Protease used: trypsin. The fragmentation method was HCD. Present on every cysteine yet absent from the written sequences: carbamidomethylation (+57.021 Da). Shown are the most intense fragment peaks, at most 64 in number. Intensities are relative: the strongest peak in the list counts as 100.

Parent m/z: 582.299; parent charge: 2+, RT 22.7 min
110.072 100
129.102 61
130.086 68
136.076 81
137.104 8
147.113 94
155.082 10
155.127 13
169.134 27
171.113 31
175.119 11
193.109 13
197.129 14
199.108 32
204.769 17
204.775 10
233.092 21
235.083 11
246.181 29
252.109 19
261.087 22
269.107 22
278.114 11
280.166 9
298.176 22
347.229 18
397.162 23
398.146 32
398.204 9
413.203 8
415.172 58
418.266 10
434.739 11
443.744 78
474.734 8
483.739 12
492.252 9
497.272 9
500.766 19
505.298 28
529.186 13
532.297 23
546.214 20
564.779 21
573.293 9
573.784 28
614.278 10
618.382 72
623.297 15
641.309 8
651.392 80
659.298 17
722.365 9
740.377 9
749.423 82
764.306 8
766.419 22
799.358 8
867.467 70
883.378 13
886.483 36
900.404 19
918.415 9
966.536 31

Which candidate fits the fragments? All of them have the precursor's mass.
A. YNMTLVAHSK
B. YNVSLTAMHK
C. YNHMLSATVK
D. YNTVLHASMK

Result: C, YNHMLSATVK. Count the b and y ions that match: 7 for A, 5 for B, 15 for C and 5 for D.

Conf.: very strong, 99%
Assignments: 110.072 [imm. H] | 129.102 [y1-H2O] | 130.086 [y1-NH3] | 136.076 [imm. Y] | 147.113 [y1] | 246.181 [y2] | 252.109 [NH internal] | 261.087 [b2-NH3] | 269.107 [HM internal] | 278.114 [b2] | 347.229 [y3] | 397.162 [b3-H2O] | 398.146 [b3-NH3] | 415.172 [b3] | 418.266 [y4] | 434.739 [y8-H2O++] | 443.744 [y8++] | 492.252 [y9-NH3++] | 500.766 [y9++] | 505.298 [y5] | 529.186 [b4-NH3] | 546.214 [b4] | 573.293 [prec-H2O++] | 573.784 [prec-NH3++] | 618.382 [y6] | 659.298 [b5] | 749.423 [y7] | 799.358 [b7-H2O] | 886.483 [y8] | 900.404 [b8-H2O] | 918.415 [b8]